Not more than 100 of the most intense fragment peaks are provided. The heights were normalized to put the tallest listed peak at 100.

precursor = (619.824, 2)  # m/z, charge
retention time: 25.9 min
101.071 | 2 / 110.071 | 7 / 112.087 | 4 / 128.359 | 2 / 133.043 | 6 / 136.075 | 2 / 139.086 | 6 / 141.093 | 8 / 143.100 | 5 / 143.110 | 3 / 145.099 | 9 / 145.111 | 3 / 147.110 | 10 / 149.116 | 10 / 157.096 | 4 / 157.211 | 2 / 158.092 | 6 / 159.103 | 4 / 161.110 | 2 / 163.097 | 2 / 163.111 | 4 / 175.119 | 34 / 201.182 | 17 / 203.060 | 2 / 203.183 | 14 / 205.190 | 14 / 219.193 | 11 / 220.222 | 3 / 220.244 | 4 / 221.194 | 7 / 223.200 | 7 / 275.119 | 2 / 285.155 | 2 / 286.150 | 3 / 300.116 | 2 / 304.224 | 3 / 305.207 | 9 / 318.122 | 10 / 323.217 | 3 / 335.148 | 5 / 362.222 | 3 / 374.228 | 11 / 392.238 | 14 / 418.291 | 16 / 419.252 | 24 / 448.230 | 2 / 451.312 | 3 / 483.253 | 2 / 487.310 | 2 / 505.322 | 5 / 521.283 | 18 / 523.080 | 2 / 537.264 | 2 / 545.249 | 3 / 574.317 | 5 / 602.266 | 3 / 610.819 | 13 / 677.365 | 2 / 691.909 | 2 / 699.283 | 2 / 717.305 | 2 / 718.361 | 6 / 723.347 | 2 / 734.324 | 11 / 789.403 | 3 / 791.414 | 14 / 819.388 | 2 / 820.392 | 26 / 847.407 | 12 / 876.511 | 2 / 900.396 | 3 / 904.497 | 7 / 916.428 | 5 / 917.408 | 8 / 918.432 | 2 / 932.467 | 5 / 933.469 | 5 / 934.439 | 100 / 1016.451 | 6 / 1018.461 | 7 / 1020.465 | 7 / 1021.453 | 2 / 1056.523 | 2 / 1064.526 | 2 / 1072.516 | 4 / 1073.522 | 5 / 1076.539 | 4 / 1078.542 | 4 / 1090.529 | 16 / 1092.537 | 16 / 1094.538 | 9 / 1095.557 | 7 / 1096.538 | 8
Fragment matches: [(175.12, "y1 +R"), (335.15, "y2 +C[Carbamidomethyl]"), (448.23, "y3 +L"), (734.32, "y6 +DGN"), (847.41, "y7 +L"), (392.24, "b1 +[iTRAQ8plex]-S"), (505.32, "b2 +L"), (677.37, "b4 +DG"), (791.41, "b5 +N"), (904.50, "b6 +L"), (1064.53, "b7 +C[Carbamidomethyl]"), (158.09, "y1-NH3"), (318.12, "y2-NH3"), (545.25, "y4-NH3"), (602.27, "y5-NH3"), (717.31, "y6-NH3"), (487.31, "b2-H2O"), (610.82, "precursor-H2O^2"), (285.16, "internal-GNL"), (112.09, "imm. R-NH3"), (133.04, "imm. C(cam)")]
Rank 1: [iTRAQ8plex]-SLDGNLC[Carbamidomethyl]R
ID confidence: very strong, 98%
Calculated mass: 1237.6392 Da | Intensity explained: 23% | Bonds covered: 6 of 7 | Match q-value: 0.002 | Precursor neutral mass: 1237.633 Da

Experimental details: The sample analysed here came from Penaeus vannamei. Protease for the digest: trypsin. The peptides were measured on Q Exactive HF.